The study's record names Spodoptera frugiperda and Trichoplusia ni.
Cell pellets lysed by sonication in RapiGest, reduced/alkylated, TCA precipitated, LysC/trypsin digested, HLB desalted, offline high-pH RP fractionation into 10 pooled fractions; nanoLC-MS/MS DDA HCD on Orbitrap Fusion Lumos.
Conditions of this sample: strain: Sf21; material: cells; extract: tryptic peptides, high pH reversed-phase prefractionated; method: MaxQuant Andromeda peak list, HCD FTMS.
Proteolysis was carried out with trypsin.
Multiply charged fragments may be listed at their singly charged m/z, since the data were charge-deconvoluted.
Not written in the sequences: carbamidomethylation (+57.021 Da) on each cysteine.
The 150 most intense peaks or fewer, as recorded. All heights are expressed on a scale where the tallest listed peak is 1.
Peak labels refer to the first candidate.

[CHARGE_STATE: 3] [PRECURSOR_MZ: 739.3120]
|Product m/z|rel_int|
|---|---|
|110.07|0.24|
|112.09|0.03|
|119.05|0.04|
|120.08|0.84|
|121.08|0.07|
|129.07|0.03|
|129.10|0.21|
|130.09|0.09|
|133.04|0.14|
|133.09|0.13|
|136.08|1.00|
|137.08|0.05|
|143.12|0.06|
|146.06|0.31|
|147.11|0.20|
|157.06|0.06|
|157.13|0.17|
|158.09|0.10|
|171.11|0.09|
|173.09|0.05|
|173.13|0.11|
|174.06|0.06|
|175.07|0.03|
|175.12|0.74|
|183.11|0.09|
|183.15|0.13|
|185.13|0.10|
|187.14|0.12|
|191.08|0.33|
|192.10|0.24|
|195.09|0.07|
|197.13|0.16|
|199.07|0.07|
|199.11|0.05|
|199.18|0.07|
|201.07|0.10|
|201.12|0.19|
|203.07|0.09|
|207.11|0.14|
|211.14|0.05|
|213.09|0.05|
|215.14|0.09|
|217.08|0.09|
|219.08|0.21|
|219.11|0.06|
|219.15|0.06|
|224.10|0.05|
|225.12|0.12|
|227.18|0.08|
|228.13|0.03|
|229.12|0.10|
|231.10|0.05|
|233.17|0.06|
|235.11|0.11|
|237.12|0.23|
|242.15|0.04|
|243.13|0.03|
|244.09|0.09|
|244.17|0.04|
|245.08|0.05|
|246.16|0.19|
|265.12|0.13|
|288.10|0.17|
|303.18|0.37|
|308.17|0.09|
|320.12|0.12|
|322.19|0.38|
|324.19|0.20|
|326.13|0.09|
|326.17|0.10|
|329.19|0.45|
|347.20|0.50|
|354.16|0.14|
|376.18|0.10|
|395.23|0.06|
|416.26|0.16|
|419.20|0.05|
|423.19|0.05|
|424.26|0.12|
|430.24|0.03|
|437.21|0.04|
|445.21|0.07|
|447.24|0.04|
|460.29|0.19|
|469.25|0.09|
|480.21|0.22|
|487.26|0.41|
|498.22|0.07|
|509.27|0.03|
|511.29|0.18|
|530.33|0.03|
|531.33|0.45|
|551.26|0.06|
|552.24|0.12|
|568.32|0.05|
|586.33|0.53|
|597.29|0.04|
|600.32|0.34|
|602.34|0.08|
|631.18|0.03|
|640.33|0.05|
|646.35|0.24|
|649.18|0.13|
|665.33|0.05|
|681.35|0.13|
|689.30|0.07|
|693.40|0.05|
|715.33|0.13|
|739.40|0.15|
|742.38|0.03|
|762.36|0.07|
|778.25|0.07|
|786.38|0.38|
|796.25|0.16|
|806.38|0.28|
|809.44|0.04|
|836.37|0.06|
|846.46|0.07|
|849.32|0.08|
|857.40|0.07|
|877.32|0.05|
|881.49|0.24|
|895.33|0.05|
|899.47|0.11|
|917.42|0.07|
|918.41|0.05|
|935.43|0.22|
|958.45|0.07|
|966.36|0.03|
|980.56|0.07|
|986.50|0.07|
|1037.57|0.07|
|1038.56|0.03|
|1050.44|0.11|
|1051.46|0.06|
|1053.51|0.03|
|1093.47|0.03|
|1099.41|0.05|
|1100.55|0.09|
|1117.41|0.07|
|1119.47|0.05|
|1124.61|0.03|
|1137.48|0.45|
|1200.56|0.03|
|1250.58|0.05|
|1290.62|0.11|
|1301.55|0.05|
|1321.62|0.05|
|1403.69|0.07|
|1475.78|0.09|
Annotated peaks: 175.12 -> y1 +R; 246.16 -> y2 +A; 347.20 -> y3 +T; 460.29 -> y4 +I; 531.33 -> y5 +A; 646.35 -> y6 +D; 806.38 -> y7 +C; 935.43 -> y8 +E; 1050.44 -> y9 +D; 1137.48 -> y10 +S; 1250.58 -> y11 +I; 1321.62 -> y12 +A; 219.08 -> b2 +MS; 796.25 -> b7; 895.33 -> b8 +V; 966.36 -> b9 +A; 158.09 -> y1-NH3; 329.19 -> y3-H2O; 917.42 -> y8-H2O; 1119.47 -> y10-H2O; 201.07 -> b2-H2O; 288.10 -> b3-H2O; 631.18 -> b6-H2O; 778.25 -> b7-H2O; 877.32 -> b8-H2O; 191.08 -> a2; 112.09 -> Imm-R-NH3; 120.08 -> Imm-F; 133.04 -> Imm-C(cam); 121.08 -> Imm-F 13C
Peptide call: MSSFGDFVAISDECDAITAR with an aluminium ion in place of three protons (+23.958 Da); the site is not settled (prob. 90%)
Measured neutral mass: 2214.914 Da